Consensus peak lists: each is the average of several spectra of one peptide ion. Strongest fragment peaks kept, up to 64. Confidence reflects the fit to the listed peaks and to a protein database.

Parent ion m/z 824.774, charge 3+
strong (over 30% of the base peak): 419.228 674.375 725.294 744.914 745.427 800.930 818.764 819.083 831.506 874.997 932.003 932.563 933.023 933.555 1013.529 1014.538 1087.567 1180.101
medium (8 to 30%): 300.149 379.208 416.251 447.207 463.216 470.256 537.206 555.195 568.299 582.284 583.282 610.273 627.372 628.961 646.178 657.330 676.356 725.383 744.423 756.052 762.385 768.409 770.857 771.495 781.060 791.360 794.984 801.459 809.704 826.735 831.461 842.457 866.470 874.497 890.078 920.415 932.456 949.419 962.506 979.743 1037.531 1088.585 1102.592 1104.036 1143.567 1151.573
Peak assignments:
300.149  b3
416.251  y7^2+
447.207  b4
463.216  int DFLS
555.195  int EFYD
582.284  a5
610.273  b5
627.372  y11^2+
725.294  b6
744.423  y13^2+
744.914  y13^2+ isotope
745.427  y13^2+ 2nd isotope
770.857  b13^2+
800.930  y14^2+
818.764  precursor-H2O^3+
819.083  precursor-NH3^3+
831.506  y7
874.497  y15^2+
932.003  y16^2+
932.563  y8
933.555  y8 isotope
1013.529  y17^2+
1151.573  y19^2+
1180.101  y20^2+
Candidate sequences: {"LGEFYDFLSFAHLTPPVHLIR": "99%"}
Elemental formula: C120H174N28O29
Theoretical neutral mass: 2471.3002 Da
Explained intensity: 47%
Cleavages seen: 11 of 20
Order not shown by the fragments: S9-F10, A11-L13, P15-R21

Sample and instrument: This one is from Zea mays. Precursor fragmentation: CID.